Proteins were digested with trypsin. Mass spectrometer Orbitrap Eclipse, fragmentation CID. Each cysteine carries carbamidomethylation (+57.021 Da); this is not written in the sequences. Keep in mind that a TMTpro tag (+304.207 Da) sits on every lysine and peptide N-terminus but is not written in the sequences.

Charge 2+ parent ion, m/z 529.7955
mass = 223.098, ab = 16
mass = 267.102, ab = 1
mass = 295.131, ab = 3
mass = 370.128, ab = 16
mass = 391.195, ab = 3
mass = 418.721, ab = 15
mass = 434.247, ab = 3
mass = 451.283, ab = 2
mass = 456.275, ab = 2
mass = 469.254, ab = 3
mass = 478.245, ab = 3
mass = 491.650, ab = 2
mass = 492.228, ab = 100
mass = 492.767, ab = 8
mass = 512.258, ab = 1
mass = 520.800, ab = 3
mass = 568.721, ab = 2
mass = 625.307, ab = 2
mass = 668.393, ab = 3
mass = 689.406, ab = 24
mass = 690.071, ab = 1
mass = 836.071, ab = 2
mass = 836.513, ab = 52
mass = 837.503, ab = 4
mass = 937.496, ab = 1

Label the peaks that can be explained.
mz,ion
434.247,b1
469.254,y4
520.800,p-H2O 2+
689.406,b4
836.513,b5
837.503,b5 iso1

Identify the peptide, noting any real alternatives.
  EVGVFFG: high, 99%

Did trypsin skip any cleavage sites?
No site was missed.

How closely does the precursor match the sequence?
That is an error of -0.4 ppm, since the calculated m/z is 529.7957.

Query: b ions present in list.
b1, b4 and b5.